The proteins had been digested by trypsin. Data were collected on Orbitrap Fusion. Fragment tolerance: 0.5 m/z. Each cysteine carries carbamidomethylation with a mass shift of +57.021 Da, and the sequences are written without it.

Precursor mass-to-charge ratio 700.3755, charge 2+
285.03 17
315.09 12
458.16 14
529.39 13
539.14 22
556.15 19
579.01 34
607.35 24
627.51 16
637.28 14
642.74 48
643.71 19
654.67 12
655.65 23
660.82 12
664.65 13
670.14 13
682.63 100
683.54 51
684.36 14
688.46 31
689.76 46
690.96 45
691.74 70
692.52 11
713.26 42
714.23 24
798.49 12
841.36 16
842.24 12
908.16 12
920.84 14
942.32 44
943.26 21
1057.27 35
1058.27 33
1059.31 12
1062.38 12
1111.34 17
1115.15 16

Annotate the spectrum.
713.26 -> y_7, 841.36 -> y_8 +K, 942.32 -> y_9 +T, 1057.27 -> y_10 +D, 529.39 -> y_10++, 579.01 -> y_11++ +V, 607.35 -> y_12++ +G, 642.74 -> y_13++ +A, 458.16 -> b_5, 1111.34 -> b_11, 556.15 -> b_11++, 670.14 -> b_7-NH3, 315.09 -> a_4, 714.23 -> y_7 iso1, 943.26 -> y_9 iso1

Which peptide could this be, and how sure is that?
DAGVDTKPVLDAAK, probability 99%

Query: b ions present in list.
b5 and b11.